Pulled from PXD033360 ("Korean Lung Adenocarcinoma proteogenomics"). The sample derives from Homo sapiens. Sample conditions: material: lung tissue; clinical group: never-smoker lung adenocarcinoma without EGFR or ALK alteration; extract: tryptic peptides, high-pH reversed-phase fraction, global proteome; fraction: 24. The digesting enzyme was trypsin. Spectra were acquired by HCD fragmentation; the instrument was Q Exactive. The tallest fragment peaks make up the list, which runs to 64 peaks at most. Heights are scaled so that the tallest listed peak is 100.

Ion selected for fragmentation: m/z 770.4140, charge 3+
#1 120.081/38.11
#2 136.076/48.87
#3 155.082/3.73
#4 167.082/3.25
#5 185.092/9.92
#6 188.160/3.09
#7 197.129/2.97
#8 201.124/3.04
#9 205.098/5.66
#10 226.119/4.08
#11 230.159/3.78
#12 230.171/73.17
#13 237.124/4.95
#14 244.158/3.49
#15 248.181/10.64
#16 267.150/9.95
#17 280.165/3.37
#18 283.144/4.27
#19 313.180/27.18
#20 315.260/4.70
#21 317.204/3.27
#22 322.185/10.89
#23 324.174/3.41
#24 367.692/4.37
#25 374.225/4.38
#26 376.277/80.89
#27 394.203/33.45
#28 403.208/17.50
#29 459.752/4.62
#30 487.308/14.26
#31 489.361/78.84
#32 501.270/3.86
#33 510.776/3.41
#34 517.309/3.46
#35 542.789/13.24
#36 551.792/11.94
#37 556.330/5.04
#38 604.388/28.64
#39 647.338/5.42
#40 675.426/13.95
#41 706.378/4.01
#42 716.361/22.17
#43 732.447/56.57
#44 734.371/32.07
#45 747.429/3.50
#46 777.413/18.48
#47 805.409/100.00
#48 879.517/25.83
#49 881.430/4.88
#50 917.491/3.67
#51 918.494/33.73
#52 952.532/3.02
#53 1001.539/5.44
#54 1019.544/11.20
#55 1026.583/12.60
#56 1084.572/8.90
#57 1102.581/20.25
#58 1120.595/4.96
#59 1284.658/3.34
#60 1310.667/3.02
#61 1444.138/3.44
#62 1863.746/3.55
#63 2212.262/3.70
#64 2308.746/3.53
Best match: (tmt)-SGLC(cam)SALTTYFFGADLK(tmt) (0.99)
Mods: a TMT 6/10/11-plex tag on the N-terminus, carbamidomethylation on C4 and a TMT 6/10/11-plex tag on K17
Molecular formula: C100[13C]8H167N21[15N]2O30S
Mass error: +1.0 ppm
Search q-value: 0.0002
Protein match: Calcium uptake protein 1, mitochondrial (MICU1, Q9BPX6)
Protein positions: 272-288
Species: Homo sapiens
Observed mass: 2308.220 Da
Ions assigned:
376.277	y1
489.361	y2
604.388	y3
675.426	y4
732.447	y5
879.517	y6
1026.583	y7
317.204	b1
374.225	b2
487.308	b3
647.338	b4
734.371	b5
805.409	b6
918.494	b7
1019.544	b8
1120.595	b9
716.361	b5-H2O
1001.539	b8-H2O
1102.581	b9-H2O
706.378	a5
777.413	a6
205.098	int. FG
120.081	imm(F)
136.076	imm(Y)
230.171	cleaved tag